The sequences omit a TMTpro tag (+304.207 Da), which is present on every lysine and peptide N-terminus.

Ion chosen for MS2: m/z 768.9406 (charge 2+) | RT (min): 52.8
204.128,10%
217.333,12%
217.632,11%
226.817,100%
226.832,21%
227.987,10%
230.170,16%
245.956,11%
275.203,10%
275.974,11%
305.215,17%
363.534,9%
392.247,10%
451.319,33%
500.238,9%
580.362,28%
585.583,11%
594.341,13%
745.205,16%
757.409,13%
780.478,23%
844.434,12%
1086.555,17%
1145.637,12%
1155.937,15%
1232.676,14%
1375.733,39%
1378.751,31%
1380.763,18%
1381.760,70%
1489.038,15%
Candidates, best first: {"STTYSLEK": "99%"}
Chemical formula: C56[13C]14H115N11[15N]4O22
Precursor mass error: -1.7 ppm
Species: Bdellovibrio bacteriovorus
Order not fixed by the main ion series: none
Fragment matches: [(451.319, "y(1)"), (580.362, "y(2)"), (780.478, "y(4)"), (305.215, "cleaved tag"), (1086.555, "b(7)"), (757.409, "b(4)"), (594.341, "b(3)"), (844.434, "b(5)"), (1145.637, "y(7)"), (392.247, "b(1)")]

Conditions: Taxon: Bdellovibrio bacteriovorus HD100. Digestion enzyme: trypsin. Acquisition instrument: Orbitrap Fusion Lumos.